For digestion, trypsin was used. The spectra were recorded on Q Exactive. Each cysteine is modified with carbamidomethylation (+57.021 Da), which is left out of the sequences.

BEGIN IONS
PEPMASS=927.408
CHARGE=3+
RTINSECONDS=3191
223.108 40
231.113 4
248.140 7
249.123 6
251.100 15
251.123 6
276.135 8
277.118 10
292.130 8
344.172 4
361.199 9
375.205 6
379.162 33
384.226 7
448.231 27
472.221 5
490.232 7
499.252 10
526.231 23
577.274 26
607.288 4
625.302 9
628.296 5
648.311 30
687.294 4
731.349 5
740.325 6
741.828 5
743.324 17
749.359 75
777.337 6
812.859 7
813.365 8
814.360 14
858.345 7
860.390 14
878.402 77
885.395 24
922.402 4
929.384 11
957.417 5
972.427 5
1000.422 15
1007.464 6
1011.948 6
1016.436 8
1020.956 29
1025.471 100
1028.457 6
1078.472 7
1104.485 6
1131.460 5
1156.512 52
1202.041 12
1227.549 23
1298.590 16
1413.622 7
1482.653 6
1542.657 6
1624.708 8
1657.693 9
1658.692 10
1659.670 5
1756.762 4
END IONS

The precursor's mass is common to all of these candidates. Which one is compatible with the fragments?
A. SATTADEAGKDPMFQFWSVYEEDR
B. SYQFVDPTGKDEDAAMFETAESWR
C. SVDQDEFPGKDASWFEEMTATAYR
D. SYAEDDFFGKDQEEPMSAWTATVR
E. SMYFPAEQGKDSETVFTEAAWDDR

Answer: B

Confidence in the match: very strong
Explained peaks:
361.199	y2+
448.231	y3+
577.274	y4+
648.311	y5+
749.359	y6+
878.402	y7+
1025.471	y8+
1156.512	y9+
1227.549	y10+
1298.590	y11+
1413.622	y12+
1542.657	y13+
1657.693	y14+
972.427	y17++
1020.956	y18++
1078.472	y19++
251.100	b2+
379.162	b3+
526.231	b4+
625.302	b5+
740.325	b6+
1482.653	b13+
741.828	b13++
777.337	b14++
1624.708	b15+
812.859	b15++
1016.436	b18++
344.172	y2-NH3+
731.349	y6-H2O+
860.390	y7-H2O+
1007.464	y8-H2O+
1011.948	y18-H2O++
607.288	b5-H2O+
223.108	a2+
248.140	internal-QF-CO
249.123	internal-FE-CO
276.135	internal-QF
277.118	internal-FE
292.130	internal-YQ
375.205	internal-QFV
384.226	internal-PTGK
490.232	internal-QFVD
499.252	internal-PTGKD
628.296	internal-PTGKDE
813.365	b15++ isotope
1658.692	y14+ isotope